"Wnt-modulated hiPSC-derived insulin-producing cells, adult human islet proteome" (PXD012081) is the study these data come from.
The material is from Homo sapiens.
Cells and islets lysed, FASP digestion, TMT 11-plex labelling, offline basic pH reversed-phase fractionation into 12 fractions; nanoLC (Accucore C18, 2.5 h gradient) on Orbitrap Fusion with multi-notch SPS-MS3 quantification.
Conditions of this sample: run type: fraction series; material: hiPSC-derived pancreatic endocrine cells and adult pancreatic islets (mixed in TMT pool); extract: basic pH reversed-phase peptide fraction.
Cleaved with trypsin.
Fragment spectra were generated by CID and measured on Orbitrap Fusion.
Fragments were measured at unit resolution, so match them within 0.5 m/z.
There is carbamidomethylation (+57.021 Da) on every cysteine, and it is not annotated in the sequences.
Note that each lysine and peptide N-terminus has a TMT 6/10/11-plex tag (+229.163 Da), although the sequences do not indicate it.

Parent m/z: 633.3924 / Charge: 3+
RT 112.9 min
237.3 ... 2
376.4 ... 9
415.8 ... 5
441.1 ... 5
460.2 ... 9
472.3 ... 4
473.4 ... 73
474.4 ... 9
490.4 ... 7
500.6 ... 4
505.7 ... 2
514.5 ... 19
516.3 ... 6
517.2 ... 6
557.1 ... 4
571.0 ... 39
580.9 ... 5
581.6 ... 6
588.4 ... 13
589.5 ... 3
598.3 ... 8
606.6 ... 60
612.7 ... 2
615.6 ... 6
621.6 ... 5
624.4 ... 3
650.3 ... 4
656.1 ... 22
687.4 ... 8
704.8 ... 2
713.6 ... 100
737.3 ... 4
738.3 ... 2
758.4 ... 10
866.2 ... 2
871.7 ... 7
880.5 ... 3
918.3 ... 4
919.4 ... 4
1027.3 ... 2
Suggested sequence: RIVPGQFLAVDPK (confidence 0.99)
Modified residues: only the fixed ones
Chemical formula: C83[13C]8H150N20[15N]2O21
Error: -0.1 ppm
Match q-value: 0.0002
Source protein: Splicing factor 3B subunit 3 (SF3B3, Q15393)
Order not shown by the fragments: R1-Q6
Annotation: y1 at 376.4, y2 at 473.4, y2++ at 237.3, y3 at 588.4, y4 at 687.4, y5 at 758.4, y6 at 871.7, b6 at 880.5, b6++ at 441.1, b7++ at 514.5, b8++ at 571.0, b9++ at 606.6, b10++ at 656.1, b11++ at 713.6, y2 M+1 at 474.4, y3 M+1 at 589.5